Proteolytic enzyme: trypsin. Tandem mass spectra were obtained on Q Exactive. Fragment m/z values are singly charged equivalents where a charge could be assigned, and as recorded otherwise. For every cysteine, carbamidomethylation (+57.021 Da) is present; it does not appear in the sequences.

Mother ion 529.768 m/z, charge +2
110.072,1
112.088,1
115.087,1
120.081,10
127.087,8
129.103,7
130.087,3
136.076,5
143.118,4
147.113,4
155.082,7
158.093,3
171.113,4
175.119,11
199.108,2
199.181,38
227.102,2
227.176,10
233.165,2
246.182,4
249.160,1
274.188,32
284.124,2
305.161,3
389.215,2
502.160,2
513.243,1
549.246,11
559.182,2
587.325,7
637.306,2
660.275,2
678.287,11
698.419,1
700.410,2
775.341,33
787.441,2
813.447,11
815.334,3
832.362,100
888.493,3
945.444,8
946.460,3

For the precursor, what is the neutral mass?
The value is 1057.521 Da, the product of (m/z − 1.00728) and 2.

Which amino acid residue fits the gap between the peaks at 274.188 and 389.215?
gap=115.027; residue=aspartate (D); residue mass=115.027

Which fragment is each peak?
175.12 (y1), 274.19 (y2), 389.22 (y3), 549.25 (y4), 678.29 (y5), 775.34 (y6), 832.36 (y7), 945.44 (y8), 227.18 (b2), 158.09 (y1-NH3), 660.28 (y5-H2O), 815.33 (y7-NH3), 199.18 (a2), 127.09 (int GP-CO), 143.12 (int LG-CO), 155.08 (int GP), 171.11 (int LG), 199.11 (int PE-CO), 227.10 (int PE), 284.12 (int GPE), 502.16 (int PECD), 112.09 (R-NH3 immonium)

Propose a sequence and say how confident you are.
ILGPECDVR
Estimated probability: 99%